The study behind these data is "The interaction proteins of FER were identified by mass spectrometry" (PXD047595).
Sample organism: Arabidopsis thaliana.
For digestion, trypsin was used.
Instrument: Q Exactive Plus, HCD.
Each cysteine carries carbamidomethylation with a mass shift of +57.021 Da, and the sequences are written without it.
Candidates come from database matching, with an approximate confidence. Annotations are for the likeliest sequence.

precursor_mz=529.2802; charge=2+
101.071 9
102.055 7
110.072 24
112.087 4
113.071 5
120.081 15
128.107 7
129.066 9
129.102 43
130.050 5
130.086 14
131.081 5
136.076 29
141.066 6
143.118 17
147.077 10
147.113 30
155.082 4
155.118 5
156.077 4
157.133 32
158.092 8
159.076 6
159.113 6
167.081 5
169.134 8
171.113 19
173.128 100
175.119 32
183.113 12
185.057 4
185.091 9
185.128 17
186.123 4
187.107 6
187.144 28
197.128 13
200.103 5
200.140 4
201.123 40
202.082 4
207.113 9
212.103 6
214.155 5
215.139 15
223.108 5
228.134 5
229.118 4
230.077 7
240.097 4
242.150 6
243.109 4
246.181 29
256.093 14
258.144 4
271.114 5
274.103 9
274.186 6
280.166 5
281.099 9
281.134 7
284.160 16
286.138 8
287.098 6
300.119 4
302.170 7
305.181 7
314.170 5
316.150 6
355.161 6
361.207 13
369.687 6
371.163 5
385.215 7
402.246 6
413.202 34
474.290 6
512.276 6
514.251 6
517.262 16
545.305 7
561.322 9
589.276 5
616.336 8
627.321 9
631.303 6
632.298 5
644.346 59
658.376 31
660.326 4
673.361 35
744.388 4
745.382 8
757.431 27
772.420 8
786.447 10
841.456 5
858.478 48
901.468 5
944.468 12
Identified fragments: 102.055 E immonium, 129.102 y1-H2O, 130.086 y1-NH3, 147.113 y1, 159.113 a2, 187.107 b2, 246.181 y2, 284.160 b3, 361.207 y3, 413.202 b4, 474.290 y4
Top hit: VSPENGLDVK (very likely, 90%)
Modified residues: none; Theoretical neutral mass: 1056.5451 Da; Error: +0.7 ppm; Cleavages seen: 7 of 9; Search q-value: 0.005; Order not shown by the fragments: V1-S2, N5-G6